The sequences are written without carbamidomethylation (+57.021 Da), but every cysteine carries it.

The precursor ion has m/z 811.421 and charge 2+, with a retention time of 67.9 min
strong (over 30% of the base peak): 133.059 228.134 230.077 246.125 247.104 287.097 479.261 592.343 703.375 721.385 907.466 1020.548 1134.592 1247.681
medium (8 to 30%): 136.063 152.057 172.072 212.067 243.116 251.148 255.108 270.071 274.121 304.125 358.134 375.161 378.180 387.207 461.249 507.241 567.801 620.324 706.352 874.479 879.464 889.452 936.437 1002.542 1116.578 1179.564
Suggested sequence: ELVHLEWLNLAGNN
Confidence in the match: confident, 99%
Could also be: none
Intensity explained: 71%; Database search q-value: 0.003; Source protein: Centrosomal protein of 97 kDa (CEP97, Q8IW35); Position in protein: 100-113; Neutral mass: 1620.827 Da; Specificity: one end was not made by the enzyme
Assigned peaks:
133.059: y1
172.072: internal GN
228.134: internal LN
230.077: y2-NH3
247.104: y2
251.148: internal HL
287.097: y3-NH3
304.125: y3
358.134: y4-NH3
375.161: y4
461.249: b4-H2O
479.261: b4
567.801: b9++
592.343: b5
703.375: b6-H2O
721.385: b6
889.452: b7-H2O
907.466: b7
1002.542: b8-H2O
1020.548: b8
1116.578: b9-H2O
1134.592: b9
1247.681: b10

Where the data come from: This one is from Homo sapiens. Recorded for this sample: material: cancer cell line. The peptides come from proteins digested with trypsin. These spectra were measured on Q Exactive Plus.